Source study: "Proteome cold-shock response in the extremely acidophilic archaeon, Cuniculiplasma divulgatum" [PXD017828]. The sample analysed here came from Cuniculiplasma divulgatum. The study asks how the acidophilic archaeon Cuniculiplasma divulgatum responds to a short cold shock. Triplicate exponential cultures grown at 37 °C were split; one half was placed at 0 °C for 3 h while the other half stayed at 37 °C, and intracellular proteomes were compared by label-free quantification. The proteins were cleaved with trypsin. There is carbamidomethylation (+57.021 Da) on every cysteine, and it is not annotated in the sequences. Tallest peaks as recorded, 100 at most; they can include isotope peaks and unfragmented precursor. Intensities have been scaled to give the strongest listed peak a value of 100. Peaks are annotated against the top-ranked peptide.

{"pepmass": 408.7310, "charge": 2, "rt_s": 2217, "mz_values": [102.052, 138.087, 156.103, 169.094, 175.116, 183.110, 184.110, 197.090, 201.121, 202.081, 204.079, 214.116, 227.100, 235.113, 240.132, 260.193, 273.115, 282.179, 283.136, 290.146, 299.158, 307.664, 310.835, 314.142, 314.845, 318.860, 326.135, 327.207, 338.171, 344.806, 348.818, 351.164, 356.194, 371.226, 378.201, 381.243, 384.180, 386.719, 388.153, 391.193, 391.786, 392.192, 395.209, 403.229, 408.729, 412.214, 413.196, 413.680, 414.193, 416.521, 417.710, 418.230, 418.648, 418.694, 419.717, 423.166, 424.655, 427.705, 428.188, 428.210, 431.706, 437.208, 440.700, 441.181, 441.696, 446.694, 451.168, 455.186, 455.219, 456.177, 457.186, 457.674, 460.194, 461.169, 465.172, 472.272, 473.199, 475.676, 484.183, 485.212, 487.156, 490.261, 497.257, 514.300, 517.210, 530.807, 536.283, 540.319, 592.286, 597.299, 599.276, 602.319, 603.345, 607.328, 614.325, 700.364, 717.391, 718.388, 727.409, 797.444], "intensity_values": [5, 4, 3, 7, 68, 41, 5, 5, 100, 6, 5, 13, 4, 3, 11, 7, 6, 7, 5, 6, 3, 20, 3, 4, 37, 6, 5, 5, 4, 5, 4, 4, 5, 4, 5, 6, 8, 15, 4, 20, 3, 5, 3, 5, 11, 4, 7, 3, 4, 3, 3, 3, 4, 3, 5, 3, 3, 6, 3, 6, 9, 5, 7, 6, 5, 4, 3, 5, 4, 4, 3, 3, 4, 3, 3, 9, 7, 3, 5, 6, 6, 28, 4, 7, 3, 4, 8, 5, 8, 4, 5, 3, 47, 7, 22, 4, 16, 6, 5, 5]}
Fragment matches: y1 +R (175.116), y3 +ES (391.193), y4 +V (490.261), y5 +L (603.345), y6 +N (717.391), b2 +VN (214.116), b3 +L (327.207), y6-NH3 (700.364), b2-NH3 (197.090), prec^2+ (408.729), y3 13C (392.192), y6 13C (718.388)
Peptide matches:
1. VNLVESR (0.95)
Error: -3.3 ppm
Explained intensity: 27%
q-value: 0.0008
Order not fixed by the main ion series: E5-S6